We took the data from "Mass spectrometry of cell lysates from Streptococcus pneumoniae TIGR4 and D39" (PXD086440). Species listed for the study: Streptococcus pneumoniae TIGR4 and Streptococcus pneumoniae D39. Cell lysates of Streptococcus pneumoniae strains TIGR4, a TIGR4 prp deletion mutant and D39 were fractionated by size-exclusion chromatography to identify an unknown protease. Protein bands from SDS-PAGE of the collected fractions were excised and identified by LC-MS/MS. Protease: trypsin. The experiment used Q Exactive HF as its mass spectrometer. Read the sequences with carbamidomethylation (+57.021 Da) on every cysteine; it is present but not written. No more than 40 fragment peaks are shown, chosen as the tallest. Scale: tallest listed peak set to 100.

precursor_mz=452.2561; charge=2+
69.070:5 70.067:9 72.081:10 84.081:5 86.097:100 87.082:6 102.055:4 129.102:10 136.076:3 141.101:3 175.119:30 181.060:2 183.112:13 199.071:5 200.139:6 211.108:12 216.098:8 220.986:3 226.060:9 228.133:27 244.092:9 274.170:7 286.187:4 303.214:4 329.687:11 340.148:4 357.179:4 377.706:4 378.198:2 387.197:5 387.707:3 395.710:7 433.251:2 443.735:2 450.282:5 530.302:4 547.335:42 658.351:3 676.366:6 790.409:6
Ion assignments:
y1: 175.119
y2: 303.214
y3: 450.282
y4: 547.335
y4++: 274.170
y5: 676.366
y6: 790.409
y6++: 395.710
b2: 228.133
b3: 357.179
y2-NH3: 286.187
y3-NH3: 433.251
y4-NH3: 530.302
y5-H2O++: 329.687
y6-NH3++: 387.197
b2-NH3: 211.108
b3-NH3: 340.148
a2: 200.139
prec-NH3++: 443.735
int(NE-CO): 216.098
int(NE): 244.092
immonium P: 70.067
immonium K-NH3: 84.081
immonium L/I: 86.097
immonium E: 102.055
Rank 1: INEPFKR, high, 99%
Molecular formula: C41H66N12O11 | Calculated mass: 902.4974 Da | Precursor mass error: +0.3 ppm | Share of listed intensity explained: 80% | Species: Streptococcus pneumoniae | Neutral mass: 902.498 Da